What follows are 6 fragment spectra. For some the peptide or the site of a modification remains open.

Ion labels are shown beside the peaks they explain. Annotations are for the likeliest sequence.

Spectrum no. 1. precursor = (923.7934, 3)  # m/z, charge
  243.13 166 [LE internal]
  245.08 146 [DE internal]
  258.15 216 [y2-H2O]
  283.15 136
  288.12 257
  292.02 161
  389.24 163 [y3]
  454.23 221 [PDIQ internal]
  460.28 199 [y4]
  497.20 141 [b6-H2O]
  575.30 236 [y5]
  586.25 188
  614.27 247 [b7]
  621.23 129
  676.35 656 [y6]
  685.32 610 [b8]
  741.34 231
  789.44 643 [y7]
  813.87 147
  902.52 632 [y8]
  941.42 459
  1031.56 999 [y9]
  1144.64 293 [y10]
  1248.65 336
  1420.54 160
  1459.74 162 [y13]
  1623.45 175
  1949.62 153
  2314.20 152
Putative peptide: VGDEGGVAPDIQTADEALELITDAIEK, probable
Error: -0.7 ppm; Intensity explained: 68%; Order not shown by the fragments: V1-V7, P9-A14, D15-A17, I25-K27

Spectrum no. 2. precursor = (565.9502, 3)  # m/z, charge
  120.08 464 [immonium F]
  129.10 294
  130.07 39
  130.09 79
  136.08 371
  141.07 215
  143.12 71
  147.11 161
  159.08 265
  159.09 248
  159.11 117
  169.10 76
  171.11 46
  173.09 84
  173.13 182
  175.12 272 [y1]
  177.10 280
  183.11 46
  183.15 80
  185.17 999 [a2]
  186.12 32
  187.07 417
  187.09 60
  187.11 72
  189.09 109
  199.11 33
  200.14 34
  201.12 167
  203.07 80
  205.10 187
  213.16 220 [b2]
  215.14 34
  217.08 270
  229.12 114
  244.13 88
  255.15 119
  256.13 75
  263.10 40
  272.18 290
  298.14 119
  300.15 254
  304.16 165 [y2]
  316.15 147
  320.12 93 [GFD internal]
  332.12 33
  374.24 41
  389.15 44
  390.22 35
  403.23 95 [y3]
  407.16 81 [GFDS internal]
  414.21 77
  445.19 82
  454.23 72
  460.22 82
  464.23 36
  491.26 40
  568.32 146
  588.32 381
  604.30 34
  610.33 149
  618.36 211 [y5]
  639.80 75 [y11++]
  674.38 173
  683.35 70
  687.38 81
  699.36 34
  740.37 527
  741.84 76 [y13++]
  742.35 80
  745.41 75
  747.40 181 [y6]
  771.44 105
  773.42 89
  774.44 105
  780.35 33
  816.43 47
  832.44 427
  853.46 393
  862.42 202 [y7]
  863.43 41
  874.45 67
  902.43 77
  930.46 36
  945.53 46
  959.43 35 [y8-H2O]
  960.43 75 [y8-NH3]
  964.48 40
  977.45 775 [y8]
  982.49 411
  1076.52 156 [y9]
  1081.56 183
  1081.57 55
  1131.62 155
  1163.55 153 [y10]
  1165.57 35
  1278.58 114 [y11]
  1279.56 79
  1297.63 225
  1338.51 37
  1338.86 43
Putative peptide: VIGFDSVDDESKVER isolated at M+1, confident
Intensity explained: 30%; Order not shown by the fragments: V1-I2, G3-F4, S11-K12

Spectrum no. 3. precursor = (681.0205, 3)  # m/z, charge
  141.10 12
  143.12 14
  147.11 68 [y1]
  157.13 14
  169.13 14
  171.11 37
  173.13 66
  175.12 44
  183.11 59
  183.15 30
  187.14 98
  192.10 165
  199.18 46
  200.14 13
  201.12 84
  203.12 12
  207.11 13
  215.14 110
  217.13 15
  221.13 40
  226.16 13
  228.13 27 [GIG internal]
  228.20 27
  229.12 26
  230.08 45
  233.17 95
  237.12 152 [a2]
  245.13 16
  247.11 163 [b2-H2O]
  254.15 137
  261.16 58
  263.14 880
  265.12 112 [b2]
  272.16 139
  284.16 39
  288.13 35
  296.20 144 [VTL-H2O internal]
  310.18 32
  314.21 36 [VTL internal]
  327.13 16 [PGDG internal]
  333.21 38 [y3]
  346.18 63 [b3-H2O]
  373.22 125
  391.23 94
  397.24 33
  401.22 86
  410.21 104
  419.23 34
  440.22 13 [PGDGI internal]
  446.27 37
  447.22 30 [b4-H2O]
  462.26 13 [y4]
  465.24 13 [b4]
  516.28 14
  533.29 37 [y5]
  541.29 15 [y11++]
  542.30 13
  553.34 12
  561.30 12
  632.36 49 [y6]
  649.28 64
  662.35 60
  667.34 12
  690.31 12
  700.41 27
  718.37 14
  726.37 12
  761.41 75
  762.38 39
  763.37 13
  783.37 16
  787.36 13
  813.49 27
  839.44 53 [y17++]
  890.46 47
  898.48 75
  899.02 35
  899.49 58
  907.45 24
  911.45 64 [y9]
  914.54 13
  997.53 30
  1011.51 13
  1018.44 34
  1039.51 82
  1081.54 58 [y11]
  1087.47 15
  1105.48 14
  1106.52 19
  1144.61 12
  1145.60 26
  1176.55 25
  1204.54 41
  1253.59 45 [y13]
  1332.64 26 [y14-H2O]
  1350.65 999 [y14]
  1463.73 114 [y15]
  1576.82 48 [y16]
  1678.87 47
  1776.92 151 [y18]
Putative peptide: YTVTLIPGDGIGAEVAESVK with a sodium ion in place of a proton (+21.982 Da) (unlocalised), probable

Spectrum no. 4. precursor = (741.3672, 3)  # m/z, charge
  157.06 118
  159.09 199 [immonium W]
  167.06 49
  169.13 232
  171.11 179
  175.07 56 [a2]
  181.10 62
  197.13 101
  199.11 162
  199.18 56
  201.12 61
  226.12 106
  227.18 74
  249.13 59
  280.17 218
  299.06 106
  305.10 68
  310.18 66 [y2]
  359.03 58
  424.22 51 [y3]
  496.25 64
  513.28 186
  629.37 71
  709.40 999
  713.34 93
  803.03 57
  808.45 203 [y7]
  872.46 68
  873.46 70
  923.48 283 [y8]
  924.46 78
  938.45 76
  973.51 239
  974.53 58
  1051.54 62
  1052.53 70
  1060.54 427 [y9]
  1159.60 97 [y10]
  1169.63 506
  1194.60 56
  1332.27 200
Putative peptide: SDPTWEFTVVHN[Deamidated]GIITNYK, probable
Error: +4.8 ppm; Intensity explained: 23%; Order not shown by the fragments: S1-V9, G13-T16, Y18-K19

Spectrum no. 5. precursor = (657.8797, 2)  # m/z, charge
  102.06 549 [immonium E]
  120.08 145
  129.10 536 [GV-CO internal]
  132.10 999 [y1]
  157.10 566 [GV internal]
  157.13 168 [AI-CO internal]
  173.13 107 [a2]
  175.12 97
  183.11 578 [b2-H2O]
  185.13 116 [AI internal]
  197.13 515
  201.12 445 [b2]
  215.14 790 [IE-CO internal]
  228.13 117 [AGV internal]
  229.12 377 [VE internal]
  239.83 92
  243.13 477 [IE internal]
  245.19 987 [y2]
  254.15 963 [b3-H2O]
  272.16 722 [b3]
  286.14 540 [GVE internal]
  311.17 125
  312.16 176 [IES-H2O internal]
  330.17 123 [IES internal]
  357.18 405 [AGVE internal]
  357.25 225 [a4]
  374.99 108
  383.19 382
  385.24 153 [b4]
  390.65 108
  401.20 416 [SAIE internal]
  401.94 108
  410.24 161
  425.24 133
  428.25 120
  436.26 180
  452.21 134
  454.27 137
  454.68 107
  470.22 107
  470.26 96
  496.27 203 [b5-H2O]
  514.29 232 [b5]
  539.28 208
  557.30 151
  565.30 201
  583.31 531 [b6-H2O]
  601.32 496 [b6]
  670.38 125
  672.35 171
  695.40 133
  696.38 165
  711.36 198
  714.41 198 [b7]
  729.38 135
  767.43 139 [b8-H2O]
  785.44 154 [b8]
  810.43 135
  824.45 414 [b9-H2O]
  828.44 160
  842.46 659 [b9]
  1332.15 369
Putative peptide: LSAIESLAGVEIL, confident
Error: +0.5 ppm; Intensity explained: 73%; Order not shown by the fragments: L1-S2, V10-E11

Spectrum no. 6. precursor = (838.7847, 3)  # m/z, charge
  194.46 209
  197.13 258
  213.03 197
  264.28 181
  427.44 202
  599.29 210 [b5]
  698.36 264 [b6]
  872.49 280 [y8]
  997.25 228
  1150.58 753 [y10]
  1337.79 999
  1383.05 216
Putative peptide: QLEDLVPVWAVLDYTNAALVQR isolated at M+1, possible

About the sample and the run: The sample analysed here came from Verticillium dahliae JR2. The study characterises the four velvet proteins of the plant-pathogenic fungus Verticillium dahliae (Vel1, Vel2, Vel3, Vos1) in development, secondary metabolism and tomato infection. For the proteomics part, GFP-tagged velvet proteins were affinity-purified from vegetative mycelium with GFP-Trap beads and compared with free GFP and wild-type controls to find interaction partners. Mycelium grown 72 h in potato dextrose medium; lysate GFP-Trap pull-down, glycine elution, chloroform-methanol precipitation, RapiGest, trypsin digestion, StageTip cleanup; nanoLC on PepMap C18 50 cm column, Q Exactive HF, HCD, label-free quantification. The protease here was trypsin. What were the spectra measured on? Q Exactive HF. Charge deconvolution was applied to those fragments whose charge was readable.